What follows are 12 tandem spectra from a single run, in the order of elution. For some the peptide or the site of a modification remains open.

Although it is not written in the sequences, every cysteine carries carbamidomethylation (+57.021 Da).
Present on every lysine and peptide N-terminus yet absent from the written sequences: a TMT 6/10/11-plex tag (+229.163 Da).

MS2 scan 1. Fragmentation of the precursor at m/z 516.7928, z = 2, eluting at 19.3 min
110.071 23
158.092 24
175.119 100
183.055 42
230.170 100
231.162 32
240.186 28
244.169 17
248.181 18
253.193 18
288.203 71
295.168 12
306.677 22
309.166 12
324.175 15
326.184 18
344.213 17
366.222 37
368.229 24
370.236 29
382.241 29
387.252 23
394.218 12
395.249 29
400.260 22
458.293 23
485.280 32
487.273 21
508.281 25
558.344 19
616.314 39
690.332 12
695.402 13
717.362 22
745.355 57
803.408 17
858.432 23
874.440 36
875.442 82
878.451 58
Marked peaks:
Imm-H	110.07
y1-NH3	158.09
y1	175.12
whole tag	230.17
b5(2+)	394.22
prec-NH3(2+)	508.28
Candidate: YSHLGAR
P(correct): 35%
Neutral mass: 1031.571 Da

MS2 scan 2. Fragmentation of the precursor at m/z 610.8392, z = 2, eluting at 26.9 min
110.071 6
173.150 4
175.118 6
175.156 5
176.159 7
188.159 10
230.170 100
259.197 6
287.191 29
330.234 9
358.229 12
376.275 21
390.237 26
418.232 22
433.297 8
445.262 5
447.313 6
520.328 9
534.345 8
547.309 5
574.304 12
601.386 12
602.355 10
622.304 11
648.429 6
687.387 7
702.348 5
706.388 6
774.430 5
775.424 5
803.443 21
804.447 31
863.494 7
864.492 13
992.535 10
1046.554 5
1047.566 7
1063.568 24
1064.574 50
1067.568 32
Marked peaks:
whole tag	230.17
a1	259.20
b1	287.19
y1	376.28
a2	390.24
b2	418.23
y2	433.30
y3	520.33
y5	706.39
y6	803.44
Candidate: GMPGESGK
P(correct): 90%
PTMs: only the fixed ones
Molecular formula: C46[13C]8H91N11[15N]2O16S
Precursor error: +0.2 ppm
Backbone bonds with an ion: 6 of 7
Neutral mass: 1219.664 Da

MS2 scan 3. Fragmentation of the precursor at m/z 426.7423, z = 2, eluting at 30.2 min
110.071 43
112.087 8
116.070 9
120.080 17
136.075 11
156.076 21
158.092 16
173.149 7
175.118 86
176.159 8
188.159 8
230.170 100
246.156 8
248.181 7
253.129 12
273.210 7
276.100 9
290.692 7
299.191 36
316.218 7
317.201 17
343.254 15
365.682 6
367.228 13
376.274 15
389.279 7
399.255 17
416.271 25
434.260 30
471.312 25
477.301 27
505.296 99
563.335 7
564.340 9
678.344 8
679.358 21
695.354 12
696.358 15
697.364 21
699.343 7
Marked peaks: -
Candidate: unidentified
Neutral mass: 851.470 Da

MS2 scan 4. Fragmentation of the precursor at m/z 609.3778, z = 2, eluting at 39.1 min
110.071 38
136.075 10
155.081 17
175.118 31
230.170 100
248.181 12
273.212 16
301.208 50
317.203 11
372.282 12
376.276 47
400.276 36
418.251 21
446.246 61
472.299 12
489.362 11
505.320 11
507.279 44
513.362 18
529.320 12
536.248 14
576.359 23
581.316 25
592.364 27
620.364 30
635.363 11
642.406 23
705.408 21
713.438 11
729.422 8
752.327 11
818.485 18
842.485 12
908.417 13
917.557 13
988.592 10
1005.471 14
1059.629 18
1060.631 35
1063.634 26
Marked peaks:
whole tag	230.17
a1	273.21
b1	301.21
a2	372.28
y1	376.28
b2	400.28
y2	505.32
b3	513.36
y3	576.36
b4	642.41
y4	705.41
b5	713.44
y5	818.49
b6	842.49
y6	917.56
Candidate: AVIEAEK
P(correct): 90%
PTMs: only the fixed ones
Molecular formula: C49[13C]8H98N10[15N]2O16
Precursor error: -1.8 ppm
Backbone bonds with an ion: 6 of 6
Neutral mass: 1216.741 Da

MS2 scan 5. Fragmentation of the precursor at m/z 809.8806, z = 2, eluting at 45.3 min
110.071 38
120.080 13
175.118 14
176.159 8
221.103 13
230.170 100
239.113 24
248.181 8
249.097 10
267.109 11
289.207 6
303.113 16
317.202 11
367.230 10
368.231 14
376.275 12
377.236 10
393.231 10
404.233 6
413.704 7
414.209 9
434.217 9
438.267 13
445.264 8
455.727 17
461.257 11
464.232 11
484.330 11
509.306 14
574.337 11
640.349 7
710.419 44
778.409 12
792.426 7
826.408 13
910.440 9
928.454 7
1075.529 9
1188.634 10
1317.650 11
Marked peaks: -
Candidate: no peptide assigned
Neutral mass: 1617.747 Da

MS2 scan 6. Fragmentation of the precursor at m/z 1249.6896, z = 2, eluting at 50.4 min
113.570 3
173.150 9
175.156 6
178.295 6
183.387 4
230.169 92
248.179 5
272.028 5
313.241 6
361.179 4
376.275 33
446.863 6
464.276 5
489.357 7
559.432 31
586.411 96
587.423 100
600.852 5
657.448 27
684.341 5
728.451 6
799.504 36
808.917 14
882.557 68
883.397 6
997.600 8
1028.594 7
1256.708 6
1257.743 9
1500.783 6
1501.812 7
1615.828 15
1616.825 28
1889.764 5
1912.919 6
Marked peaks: -
Candidate: unknown
Neutral mass: 2497.365 Da
Part of the spectrum fits: KPDQTLDEDDPGAAPLK, charge 2, m/z 1249.19; its peaks: y1 376.28, y2 489.36, y3 586.41, y4 657.45, b3 799.50, y7 882.56, b10 1615.83

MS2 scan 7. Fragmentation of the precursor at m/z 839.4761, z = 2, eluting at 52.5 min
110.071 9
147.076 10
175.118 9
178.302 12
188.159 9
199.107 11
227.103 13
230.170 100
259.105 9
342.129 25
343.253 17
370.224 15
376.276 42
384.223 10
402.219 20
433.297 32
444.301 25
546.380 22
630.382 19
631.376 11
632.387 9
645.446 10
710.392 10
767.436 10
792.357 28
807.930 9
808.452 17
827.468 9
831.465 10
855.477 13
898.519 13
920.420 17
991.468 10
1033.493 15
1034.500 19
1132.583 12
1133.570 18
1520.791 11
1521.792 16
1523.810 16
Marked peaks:
whole tag	230.17
y1	376.28
b2	402.22
y2	433.30
y3	546.38
y4	645.45
b6	792.36
b7	920.42
b8	1033.49
b8 M+1	1034.50
Candidate: GDTSSDQLVLGK
P(correct): 95%
PTMs: only the fixed ones
Molecular formula: C66[13C]8H126N16[15N]2O25
Precursor error: +1.5 ppm
Backbone bonds with an ion: 7 of 11
Neutral mass: 1676.938 Da

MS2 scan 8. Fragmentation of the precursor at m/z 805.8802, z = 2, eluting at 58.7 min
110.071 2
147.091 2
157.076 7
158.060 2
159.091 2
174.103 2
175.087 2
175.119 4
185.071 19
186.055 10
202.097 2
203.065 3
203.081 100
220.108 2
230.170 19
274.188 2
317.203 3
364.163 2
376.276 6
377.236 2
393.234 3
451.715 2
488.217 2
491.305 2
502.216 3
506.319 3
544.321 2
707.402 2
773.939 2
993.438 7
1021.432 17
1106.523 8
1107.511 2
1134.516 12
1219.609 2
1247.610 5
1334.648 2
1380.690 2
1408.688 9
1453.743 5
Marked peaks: -
Candidate: no confident match
Neutral mass: 1609.746 Da

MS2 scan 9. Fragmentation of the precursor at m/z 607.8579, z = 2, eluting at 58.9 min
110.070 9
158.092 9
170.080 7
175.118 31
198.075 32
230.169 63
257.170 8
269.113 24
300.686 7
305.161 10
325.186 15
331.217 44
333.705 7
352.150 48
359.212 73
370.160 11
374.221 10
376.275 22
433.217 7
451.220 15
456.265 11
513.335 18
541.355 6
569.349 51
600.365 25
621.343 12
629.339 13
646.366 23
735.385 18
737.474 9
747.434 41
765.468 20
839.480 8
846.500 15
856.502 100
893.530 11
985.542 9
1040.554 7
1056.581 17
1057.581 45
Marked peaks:
y1-NH3	158.09
y1	175.12
whole tag	230.17
y2-NH3	305.16
internal PVQ	325.19
a1	331.22
b1	359.21
y3-NH3	433.22
b2	456.27
a3	541.36
b3	569.35
y5-NH3	629.34
y5	646.37
a5	737.47
b5	765.47
y7-NH3	839.48
y7	856.50
b6	893.53
Candidate: EPLPVQFR
P(correct): 90%
PTMs: only the fixed ones
Molecular formula: C54[13C]4H92N13[15N]O14
Precursor error: -0.8 ppm
Backbone bonds with an ion: 6 of 7
Neutral mass: 1213.701 Da

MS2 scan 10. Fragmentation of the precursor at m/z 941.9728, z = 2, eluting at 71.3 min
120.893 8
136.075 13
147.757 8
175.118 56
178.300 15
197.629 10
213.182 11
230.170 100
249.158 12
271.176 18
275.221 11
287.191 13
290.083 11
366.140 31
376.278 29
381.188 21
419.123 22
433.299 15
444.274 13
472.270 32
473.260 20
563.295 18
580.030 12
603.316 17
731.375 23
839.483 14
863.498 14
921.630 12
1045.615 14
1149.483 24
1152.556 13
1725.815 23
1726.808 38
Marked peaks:
Imm-Y	136.08
y1	175.12
whole tag	230.17
y2-NH3	271.18
b1	287.19
internal CEE	419.12
a3	444.27
b3	472.27
b4	603.32
b5	731.38
y7	863.50
b8	1149.48
Candidate: GGQMQCEELVAYLR
P(correct): 90%
PTMs: only the fixed ones
Molecular formula: C77[13C]4H132N21[15N]O25S2
Precursor error: +1.6 ppm
Backbone bonds with an ion: 7 of 13
Neutral mass: 1881.931 Da

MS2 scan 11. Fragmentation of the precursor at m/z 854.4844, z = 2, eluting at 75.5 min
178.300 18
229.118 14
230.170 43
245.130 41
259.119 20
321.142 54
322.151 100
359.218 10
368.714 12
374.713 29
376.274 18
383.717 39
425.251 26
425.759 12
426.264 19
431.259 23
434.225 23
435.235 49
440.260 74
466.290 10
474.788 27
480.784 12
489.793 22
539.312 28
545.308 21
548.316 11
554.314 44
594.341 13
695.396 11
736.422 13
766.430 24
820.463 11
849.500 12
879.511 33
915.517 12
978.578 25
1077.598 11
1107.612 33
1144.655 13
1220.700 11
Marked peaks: -
Candidate: not identified
Neutral mass: 1706.954 Da

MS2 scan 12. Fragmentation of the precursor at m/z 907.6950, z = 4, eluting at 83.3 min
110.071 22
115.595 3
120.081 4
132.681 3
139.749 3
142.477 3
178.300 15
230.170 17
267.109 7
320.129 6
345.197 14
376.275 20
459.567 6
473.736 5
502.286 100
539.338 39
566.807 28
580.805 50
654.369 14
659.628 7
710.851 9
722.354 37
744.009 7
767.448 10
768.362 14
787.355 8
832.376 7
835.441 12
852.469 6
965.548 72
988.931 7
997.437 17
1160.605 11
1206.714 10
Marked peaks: -
Candidate: unassigned
Neutral mass: 3626.751 Da

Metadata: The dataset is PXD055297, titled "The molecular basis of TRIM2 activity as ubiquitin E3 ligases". Organisms in this study: Homo sapiens and Mus musculus. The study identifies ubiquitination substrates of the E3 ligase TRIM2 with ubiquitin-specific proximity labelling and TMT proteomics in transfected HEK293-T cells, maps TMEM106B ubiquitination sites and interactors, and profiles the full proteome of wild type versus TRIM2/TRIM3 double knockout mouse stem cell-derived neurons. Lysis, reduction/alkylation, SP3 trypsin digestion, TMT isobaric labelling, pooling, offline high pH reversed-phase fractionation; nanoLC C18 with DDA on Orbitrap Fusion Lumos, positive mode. The sample: method: TMT isobaric labelling, high pH reversed-phase fractionation, nanoLC-MS/MS DDA; fraction: fraction 10. Enzymatic digestion was performed using trypsin. Fragmentation: HCD.